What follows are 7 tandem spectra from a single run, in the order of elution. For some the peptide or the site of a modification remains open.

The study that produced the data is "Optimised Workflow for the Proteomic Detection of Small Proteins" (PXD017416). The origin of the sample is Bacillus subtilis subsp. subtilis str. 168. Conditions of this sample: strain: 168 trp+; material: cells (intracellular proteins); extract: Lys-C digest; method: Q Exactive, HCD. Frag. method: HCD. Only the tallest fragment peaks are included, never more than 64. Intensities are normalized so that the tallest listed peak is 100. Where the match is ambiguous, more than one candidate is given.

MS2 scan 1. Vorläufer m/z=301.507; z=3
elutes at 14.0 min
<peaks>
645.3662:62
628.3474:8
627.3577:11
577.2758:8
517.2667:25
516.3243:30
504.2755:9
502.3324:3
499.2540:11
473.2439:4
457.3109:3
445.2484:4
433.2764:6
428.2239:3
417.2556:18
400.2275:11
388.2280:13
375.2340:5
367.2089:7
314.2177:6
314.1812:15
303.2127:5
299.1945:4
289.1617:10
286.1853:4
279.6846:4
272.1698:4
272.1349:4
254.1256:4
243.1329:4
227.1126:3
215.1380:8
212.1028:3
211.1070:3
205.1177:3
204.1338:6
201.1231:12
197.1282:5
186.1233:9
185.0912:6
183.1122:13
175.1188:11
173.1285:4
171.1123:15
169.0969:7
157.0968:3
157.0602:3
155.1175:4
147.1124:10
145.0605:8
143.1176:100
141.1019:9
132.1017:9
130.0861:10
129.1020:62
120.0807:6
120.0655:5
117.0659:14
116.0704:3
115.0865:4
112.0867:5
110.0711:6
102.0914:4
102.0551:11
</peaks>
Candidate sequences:
  SGIEVNRK 0.99
Bond coverage: 6 of 7
Source protein: Large ribosomal subunit protein bL20 (rplT, P55873)
Peak assignments: y5 at 645.3662 | y1-H2O at 129.1020 | y4 at 516.3243 | y3 at 417.2556 | y5-H2O++ at 314.1812 | a2 at 117.0659 | y5-H2O at 627.3577 | imm(E) at 102.0551 | y3-NH3 at 400.2275 | y1-NH3 at 130.0861 | y1 at 147.1124 | b2 at 145.0605 | y2 at 303.2127 | imm(R-NH3) at 112.0867 | y2-NH3 at 286.1853

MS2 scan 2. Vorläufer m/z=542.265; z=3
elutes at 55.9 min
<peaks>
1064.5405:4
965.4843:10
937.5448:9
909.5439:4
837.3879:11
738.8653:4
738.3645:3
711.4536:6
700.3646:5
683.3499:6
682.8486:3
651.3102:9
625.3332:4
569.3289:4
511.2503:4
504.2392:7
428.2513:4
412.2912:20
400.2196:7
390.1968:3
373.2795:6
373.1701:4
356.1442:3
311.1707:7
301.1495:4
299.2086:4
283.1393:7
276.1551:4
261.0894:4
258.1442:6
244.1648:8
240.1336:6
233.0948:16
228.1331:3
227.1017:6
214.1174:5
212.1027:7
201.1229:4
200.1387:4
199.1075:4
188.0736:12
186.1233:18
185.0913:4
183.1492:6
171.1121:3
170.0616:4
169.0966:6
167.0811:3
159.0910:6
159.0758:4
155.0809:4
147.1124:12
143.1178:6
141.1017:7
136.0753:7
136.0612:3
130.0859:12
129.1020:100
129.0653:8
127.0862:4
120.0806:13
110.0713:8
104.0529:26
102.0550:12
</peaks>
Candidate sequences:
  MQ(+0.98)N(+0.98)GKVKWFNNEK 0.98
Bond coverage: 10 of 12
Source protein: Cold shock protein CspD (cspD, P51777)
Peak assignments: y1-H2O at 129.1020 | imm(M) at 104.0529 | a2 at 233.0948 | imm(F) at 120.0806 | y1 at 147.1124 | y1-NH3 at 130.0859 | imm(E) at 102.0550 | y6 at 837.3879 | y7 at 965.4843 | y5 at 651.3102 | internal N(+0.98)GKV at 400.2196 | y4 at 504.2392 | imm(W) at 159.0910 | y2-H2O at 258.1442 | y10++ at 625.3332 | y3-NH3 at 373.1701 | y8 at 1064.5405 | internal N(+0.98)GK at 301.1495 | y12-NH3++ at 738.8653 | y2 at 276.1551 | b2 at 261.0894 | y3 at 390.1968 | y12-H2O++ at 738.3645 | y11++ at 682.8486

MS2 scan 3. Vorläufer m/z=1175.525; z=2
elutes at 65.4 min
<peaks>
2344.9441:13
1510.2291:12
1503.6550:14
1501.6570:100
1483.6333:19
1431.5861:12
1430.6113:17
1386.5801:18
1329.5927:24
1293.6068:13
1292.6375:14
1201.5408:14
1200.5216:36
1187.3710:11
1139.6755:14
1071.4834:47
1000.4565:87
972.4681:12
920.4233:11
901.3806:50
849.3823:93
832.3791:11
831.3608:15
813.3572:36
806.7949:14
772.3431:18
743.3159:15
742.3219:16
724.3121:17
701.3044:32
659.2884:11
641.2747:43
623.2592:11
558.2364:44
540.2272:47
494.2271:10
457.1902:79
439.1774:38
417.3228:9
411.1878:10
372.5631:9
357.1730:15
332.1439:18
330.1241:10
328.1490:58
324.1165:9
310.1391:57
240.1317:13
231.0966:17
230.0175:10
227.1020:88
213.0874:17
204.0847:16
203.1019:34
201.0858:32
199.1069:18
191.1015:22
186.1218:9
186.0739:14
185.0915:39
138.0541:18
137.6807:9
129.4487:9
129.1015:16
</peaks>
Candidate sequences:
  KQGEEEAEVAEETAPETETTTA 0.90
Bond coverage: 10 of 21
Source protein: Small ribosomal subunit protein uS2 (rpsB, P21464)
Peak assignments: b14 at 1501.6570 | y8 at 849.3823 | b9 at 1000.4565 | internal PETE at 457.1902 | internal PET at 328.1490 | internal PET-H2O at 310.1391 | b8 at 901.3806 | b10 at 1071.4834 | internal PETET at 558.2364 | b11 at 1200.5216 | b6 at 701.3044 | b12 at 1329.5927 | y2 at 191.1015 | b14-H2O at 1483.6333 | b7 at 772.3431 | internal TET at 332.1439 | b13 at 1430.6113 | b14-H2O++ at 742.3219 | y8-H2O at 831.3608 | b2-NH3 at 240.1317 | y9 at 920.4233 | internal PETETT at 659.2884

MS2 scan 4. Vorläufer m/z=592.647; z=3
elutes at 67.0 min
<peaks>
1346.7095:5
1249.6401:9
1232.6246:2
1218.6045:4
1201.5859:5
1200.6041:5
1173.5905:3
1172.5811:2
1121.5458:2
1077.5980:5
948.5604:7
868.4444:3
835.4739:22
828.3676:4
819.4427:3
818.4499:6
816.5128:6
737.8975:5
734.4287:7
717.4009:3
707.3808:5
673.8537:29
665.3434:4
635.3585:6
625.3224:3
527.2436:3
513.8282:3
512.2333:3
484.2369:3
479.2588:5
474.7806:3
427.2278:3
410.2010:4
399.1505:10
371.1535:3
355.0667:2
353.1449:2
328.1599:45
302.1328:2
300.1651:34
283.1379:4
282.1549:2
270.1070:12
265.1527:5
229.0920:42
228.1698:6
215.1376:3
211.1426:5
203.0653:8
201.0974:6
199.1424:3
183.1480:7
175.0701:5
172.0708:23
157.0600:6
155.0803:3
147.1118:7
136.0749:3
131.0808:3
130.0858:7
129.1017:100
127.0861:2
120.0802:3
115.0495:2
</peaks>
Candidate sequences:
  SDVKPGDELTVRFGQK 0.99
Bond coverage: 11 of 15
Source protein: RQC P-site tRNA stabilizing factor (rqcP, P37557)
Peak assignments: y1-H2O at 129.1017 | y12++ at 673.8537 | y7 at 835.4739 | internal PGD at 270.1070 | internal PGDE at 399.1505 | y11 at 1249.6401 | b2 at 203.0653 | y8 at 948.5604 | y1-NH3 at 130.0858 | y1 at 147.1118 | y6 at 734.4287 | y5 at 635.3585 | y7-NH3 at 818.4499 | a2 at 175.0701 | y13++ at 737.8975 | y9 at 1077.5980 | y4 at 479.2588 | y12 at 1346.7095 | b8 at 828.3676 | y12-NH3++ at 665.3434 | internal PGDEL at 512.2333 | y11++ at 625.3224 | y6-NH3 at 717.4009 | y8++ at 474.7806 | imm(F) at 120.0802 | y11-NH3 at 1232.6246 | b3 at 302.1328

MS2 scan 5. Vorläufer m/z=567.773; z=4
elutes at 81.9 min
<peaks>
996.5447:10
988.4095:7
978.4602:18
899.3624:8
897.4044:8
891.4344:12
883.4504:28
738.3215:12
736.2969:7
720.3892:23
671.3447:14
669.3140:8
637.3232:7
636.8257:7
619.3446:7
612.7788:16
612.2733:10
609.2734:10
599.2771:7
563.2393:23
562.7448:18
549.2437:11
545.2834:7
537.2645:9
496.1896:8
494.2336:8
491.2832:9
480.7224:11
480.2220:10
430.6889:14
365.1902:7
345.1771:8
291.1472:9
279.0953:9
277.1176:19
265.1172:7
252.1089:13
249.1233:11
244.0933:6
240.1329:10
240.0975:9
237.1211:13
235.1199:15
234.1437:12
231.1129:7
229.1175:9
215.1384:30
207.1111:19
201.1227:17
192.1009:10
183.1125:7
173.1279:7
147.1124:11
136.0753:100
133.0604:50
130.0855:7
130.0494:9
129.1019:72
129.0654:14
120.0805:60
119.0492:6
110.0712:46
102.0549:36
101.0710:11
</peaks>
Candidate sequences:
  M(+15.99)PHNLEEQFEIYTQKESK picked at isotope +1 0.95
Bond coverage: 11 of 17
Source protein: Pyruvate dehydrogenase E1 component subunit alpha (pdhA, P21881)
Peak assignments: imm(Y) at 136.0753 | y1-H2O at 129.1019 | imm(F) at 120.0805 | imm(H) at 110.0712 | imm(E) at 102.0549 | y7 at 883.4504 | b9-NH3++ at 563.2393 | y6 at 720.3892 | b9-H2O++ at 562.7448 | b6 at 738.3215 | y2 at 234.1437 | y1 at 147.1124 | imm(Q) at 101.0710 | b5 at 609.2734 | y8 at 996.5447 | y4 at 491.2832 | b4 at 496.1896 | internal HNLE at 494.2336 | y3-H2O at 345.1771 | y5 at 619.3446 | y10++ 13C at 637.3232 | internal HNL at 365.1902 | y1-NH3 at 130.0855 | b5-CH4SO at 545.2834 | y10++ at 636.8257

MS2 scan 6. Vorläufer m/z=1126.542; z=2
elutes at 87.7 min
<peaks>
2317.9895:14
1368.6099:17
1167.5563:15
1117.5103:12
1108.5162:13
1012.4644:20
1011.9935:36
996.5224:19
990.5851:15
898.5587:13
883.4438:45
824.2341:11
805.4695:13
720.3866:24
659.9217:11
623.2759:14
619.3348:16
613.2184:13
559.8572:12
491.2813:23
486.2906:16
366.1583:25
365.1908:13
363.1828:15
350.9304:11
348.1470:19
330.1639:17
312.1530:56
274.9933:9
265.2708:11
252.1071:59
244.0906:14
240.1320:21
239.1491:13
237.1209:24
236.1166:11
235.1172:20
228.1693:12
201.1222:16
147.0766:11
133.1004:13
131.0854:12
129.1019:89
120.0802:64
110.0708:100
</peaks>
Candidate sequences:
  MPHNLEEQFEIYTQKESK picked at isotope +1 0.90
Bond coverage: 8 of 17
Source protein: Pyruvate dehydrogenase E1 component subunit alpha (pdhA, P21881)
Peak assignments: imm(H) at 110.0708 | y1-H2O at 129.1019 | imm(F) at 120.0802 | internal HN at 252.1071 | y7 at 883.4438 | y16++ at 1011.9935 | b3 at 366.1583 | y6 at 720.3866 | y4 at 491.2813 | internal PH at 235.1172 | b3-H2O at 348.1470 | y8 at 996.5224 | b11 at 1368.6099 | y5 at 619.3348 | y3 at 363.1828 | internal HNL at 365.1908 | parent-NH3++ at 1117.5103

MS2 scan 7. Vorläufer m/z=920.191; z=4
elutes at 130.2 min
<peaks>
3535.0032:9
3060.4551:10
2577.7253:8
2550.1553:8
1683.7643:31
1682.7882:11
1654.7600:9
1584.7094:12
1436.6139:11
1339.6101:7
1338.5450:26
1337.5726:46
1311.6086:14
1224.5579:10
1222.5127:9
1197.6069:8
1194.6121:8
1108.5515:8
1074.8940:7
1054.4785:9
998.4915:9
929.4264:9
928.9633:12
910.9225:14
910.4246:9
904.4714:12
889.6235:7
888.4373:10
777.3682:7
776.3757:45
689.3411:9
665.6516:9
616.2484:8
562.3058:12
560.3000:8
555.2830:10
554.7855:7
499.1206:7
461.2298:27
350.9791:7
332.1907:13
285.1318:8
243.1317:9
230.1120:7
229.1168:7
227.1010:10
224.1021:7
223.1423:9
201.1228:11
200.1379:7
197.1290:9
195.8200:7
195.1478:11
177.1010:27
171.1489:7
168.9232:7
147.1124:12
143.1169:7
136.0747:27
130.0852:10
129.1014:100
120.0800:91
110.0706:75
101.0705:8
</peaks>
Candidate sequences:
  GFGFIERENGDDVFVHFSAIQSDGFKSLDEGQK picked at isotope +2 0.80
  GFGFIEREN(+0.98)GDDVFVHFSAIQSDGFKSLDEGQK picked at isotope +1 0.10
Source protein: Cold shock protein CspC (cspC, P39158)
Peak assignments (first sequence): y1-H2O at 129.1014 | imm(F) at 120.0800 | imm(H) at 110.0706 | b12 at 1337.5726 | y7 at 776.3757 | a2 at 177.1010 | y4 at 461.2298 | b16++ 13C at 910.9225 | y3 at 332.1907 | y8 at 904.4714 | y1 at 147.1124 | y17++ at 928.9633 | b15 at 1682.7882 | internal SL at 201.1228 | y1-NH3 at 130.0852 | y10++ 13C at 555.2830 | y6 at 689.3411 | b19-NH3++ at 1054.4785 | b16++ at 910.4246 | internal IE at 243.1317 | b23-H2O at 2550.1553 | imm(Q) at 101.0705 | y10 at 1108.5515 | internal HF at 285.1318 | y10++ at 554.7855 | internal LD at 229.1168